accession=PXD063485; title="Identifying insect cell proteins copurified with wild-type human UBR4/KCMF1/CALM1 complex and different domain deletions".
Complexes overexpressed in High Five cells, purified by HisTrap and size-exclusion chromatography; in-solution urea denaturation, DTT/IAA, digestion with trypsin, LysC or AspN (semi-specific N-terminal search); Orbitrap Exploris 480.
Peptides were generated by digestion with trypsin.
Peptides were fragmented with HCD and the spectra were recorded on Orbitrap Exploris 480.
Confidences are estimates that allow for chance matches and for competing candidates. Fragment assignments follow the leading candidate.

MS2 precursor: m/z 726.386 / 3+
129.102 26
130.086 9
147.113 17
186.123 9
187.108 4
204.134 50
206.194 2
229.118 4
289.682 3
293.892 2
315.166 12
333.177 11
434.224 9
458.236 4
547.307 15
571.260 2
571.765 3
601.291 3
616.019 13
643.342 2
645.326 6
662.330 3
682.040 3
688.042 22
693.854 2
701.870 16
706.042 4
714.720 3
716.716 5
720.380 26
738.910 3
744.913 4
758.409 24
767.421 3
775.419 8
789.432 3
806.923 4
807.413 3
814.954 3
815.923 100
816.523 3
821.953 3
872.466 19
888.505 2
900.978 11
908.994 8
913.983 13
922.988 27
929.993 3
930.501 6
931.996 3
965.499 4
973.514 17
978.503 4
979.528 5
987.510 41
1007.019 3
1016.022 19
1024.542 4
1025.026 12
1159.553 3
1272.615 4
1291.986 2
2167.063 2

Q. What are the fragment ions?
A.
ion	m/z
b15^2	815.923
y2	204.134
b18^2	987.510
b17^2	922.988
y1-18	129.102
parent-18^3	720.380
b14^2	758.409
y19^3	688.042
b16^2	872.466
b19^2	1016.022
y1	147.113
b13^2	701.870
y5	547.307
b17-18^2	913.983
y17^3	616.019
y3-18	315.166
y3	333.177
y1-17	130.086
y2-18	186.123
y4	434.224
y7	775.419
b12^2	645.326
y18-17^2	979.528
b18-18^2	978.503
b12-17	1272.615
y2-17	187.108
internal LD	229.118
b8^2	458.236
b15-18^2	806.923
b19-18^2	1007.019
b15-17^2	807.413
b5	601.291
y6	662.330
y8	888.505

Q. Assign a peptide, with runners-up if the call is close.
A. DSELRTGRSSSLLLDLTEGK, high